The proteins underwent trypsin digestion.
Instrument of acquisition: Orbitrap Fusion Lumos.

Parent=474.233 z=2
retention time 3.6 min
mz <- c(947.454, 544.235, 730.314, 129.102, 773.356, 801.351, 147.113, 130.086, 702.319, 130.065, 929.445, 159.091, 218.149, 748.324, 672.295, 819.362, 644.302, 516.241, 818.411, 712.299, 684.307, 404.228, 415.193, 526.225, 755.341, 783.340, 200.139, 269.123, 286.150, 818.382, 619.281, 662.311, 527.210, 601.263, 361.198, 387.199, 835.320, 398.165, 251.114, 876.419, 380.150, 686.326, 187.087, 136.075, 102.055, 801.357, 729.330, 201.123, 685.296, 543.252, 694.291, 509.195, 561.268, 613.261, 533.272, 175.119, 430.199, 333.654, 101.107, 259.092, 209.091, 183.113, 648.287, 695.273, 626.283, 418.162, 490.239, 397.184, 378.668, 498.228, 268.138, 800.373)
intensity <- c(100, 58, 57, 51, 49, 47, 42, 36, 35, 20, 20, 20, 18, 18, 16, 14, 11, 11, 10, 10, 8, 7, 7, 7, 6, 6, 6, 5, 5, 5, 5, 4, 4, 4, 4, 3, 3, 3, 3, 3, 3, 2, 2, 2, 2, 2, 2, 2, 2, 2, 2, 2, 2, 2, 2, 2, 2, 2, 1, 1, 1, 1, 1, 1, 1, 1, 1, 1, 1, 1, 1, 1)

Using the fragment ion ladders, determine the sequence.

The precursor ion (m/z 474.233, charge 2+) has a neutral mass of 946.451 Da.

y fragments, read from the C-terminus, starting with one water and one proton (19.018):
y1 147.113: +128.095 = K
y2 218.149: +71.036 = A
y3 404.228: +186.079 = W
y4 533.272: +129.044 = E
y5 662.311: +129.039 = E
y6 818.411: +156.100 = R
MH+ - last y ion: 129.05 = E

b series, reading in from the N-terminus, initial value a proton (1.007):
b2 286.150: +285.143 = a gap that could be E + R, or V + W
b3 415.193: +129.043 = E
b4 544.235: +129.042 = E
b5 730.314: +186.079 = W
b6 801.351: +71.037 = A
Last b -> MH+ - H2O (whole peptide): 128.10 = K

The peptide assignment is EREEWAK, for which the calculated mass is 946.451 Da.

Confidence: 99%
Explained peaks: 147.11 y1+; 218.15 y2+; 404.23 y3+; 533.27 y4+; 662.31 y5+; 818.41 y6+; 286.15 b2+; 415.19 b3+; 544.24 b4+; 730.31 b5+; 801.35 b6+; 129.10 y1-H2O+; 130.09 y1-NH3+; 200.14 y2-H2O+; 201.12 y2-NH3+; 516.24 y4-NH3+; 644.30 y5-H2O+; 268.14 b2-H2O+; 269.12 b2-NH3+; 397.18 b3-H2O+; 398.17 b3-NH3+; 526.23 b4-H2O+; 527.21 b4-NH3+; 712.30 b5-H2O+; 783.34 b6-H2O+; 102.06 a1+; 387.20 a3+; 702.32 a5+; 773.36 a6+; 947.45 p+; 259.09 EE internal; 101.11 imm K; 159.09 imm W